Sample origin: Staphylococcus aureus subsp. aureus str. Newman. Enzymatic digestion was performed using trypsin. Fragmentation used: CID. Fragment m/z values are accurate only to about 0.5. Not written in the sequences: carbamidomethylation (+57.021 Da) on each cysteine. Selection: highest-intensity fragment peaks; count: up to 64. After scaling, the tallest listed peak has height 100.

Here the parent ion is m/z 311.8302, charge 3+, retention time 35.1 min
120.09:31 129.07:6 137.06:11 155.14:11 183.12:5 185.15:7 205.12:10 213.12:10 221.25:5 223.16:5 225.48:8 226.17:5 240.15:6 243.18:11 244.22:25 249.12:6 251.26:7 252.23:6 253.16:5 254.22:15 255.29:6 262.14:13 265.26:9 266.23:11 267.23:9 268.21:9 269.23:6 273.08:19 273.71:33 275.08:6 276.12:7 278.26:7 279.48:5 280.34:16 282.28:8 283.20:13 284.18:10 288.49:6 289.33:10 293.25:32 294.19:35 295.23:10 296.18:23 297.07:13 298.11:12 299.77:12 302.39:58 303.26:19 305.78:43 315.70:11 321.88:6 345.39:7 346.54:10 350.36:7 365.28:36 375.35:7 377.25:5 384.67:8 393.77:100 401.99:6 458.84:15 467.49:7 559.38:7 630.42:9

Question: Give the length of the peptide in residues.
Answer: The peptide is 8 residues long.

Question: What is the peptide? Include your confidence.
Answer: QNSETARK - 90%

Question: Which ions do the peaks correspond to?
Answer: 226.17 is b2-NH3, 243.18 is b2, 302.39 is a3 or y5^2+, 305.78 is precursor-H2O^3+, 346.54 is y6^2+

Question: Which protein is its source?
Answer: Uncharacterized protein (NWMN_1250, A0A0H3KG93), residues 189 to 196.